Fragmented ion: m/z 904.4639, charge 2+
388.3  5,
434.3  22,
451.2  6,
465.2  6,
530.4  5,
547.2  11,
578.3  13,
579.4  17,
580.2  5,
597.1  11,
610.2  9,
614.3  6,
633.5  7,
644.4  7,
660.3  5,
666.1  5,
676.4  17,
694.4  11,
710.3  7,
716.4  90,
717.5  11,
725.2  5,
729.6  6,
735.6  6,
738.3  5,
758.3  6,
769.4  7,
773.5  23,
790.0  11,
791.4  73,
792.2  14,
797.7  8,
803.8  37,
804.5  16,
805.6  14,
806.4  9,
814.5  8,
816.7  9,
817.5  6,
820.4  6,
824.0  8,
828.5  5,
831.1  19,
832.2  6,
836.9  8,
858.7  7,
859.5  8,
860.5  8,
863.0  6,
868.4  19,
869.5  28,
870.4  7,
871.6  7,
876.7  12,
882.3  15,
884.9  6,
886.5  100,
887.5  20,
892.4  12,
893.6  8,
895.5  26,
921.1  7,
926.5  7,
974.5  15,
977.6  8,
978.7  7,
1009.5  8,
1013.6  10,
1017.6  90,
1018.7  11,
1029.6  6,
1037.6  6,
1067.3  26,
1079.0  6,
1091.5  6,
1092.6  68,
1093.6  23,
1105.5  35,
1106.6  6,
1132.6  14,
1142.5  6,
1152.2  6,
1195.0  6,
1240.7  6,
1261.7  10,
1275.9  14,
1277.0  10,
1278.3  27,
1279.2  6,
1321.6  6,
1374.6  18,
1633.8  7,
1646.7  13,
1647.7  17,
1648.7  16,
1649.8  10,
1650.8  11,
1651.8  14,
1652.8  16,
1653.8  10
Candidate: [+304.2071]-ELEDWDTQLAQR
P(correct): 99%
Chemical formula: C72[13C]7H123N19[15N]2O27; Theoretical neutral mass: 1806.9073 Da; Explained intensity: 36%; Measured neutral mass: 1806.913 Da; Order taken from the database: T7-Q8, L9-Q11
Ion assignments:
- 434.3: b1
- 547.2: b2
- 676.4: b3
- 716.4: y6
- 717.5: y6 isotope
- 773.5: b4-H2O
- 791.4: b4
- 792.2: b4 isotope
- 895.5: p-H2O(2+)
- 977.6: b5
- 1017.6: y8
- 1018.7: y8 isotope
- 1092.6: b6
- 1093.6: b6 isotope
- 1132.6: y9
- 1321.6: b8
- 1374.6: y11
- 1633.8: b11

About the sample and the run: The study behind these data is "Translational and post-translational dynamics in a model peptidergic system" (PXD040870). Derived from Rattus norvegicus. Sample details: strain: Sprague Dawley; material: supraoptic nucleus (neuronal cell bodies); group: treatments mixed within TMT plex: control and 48 h water deprivation; fraction: 13. Protein cleavage by trypsin. Instrument and fragmentation method: Orbitrap Fusion Lumos, CID. Fragments were measured at unit resolution, so match them within 0.5 m/z.